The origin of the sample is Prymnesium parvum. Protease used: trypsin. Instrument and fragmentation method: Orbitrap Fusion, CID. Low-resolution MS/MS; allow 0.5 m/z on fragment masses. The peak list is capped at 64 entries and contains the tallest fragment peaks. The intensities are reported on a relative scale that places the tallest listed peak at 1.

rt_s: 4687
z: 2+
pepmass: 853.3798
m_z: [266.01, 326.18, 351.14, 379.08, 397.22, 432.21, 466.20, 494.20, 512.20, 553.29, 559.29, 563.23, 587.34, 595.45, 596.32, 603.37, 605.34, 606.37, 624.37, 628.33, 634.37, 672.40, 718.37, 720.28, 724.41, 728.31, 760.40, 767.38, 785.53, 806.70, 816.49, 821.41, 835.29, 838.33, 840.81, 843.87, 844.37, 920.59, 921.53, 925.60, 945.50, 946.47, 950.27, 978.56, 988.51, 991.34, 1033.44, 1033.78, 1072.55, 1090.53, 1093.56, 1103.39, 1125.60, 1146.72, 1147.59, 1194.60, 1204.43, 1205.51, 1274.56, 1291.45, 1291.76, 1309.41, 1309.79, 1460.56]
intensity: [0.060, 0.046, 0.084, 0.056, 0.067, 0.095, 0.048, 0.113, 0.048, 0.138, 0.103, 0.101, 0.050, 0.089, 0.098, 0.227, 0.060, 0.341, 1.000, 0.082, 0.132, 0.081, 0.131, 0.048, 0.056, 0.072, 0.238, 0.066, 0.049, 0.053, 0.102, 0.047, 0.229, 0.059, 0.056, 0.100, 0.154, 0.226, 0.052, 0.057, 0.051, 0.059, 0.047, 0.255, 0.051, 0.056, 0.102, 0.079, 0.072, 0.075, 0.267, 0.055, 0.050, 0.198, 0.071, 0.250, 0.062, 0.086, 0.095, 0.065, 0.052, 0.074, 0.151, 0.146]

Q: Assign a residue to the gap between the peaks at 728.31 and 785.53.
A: A difference of 57.22 is observed; it matches glycine (G), residue mass 57.02.

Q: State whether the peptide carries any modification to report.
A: No modification to report.

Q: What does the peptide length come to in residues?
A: Peptide length = 17 residues.

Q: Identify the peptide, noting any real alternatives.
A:
- EGPLDTDGASEAMADVK, probability 99%

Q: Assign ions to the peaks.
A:
266.01,b3-H2O
379.08,b4-H2O
397.22,b4
432.21,y4
494.20,b5-H2O
512.20,b5
563.23,y5
595.45,b6-H2O
634.37,y6
728.31,b7
760.40,y15++
767.38,b8-H2O
785.53,b8
838.33,b9-H2O
844.37,parent-H2O++
925.60,b10-H2O
978.56,y10
1072.55,b11
1093.56,y11
1125.60,b12-H2O
1194.60,y12
1274.56,b13
1291.45,y13-H2O
1309.79,y13
1460.56,b15

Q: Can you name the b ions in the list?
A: b4, b5, b7, b8, b11, b13 and b15.

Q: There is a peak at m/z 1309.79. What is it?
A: Ion: y13. m/z: 1309.79. Corresponds to the last 13 residues (DTDGASEAMADVK), charge 1+.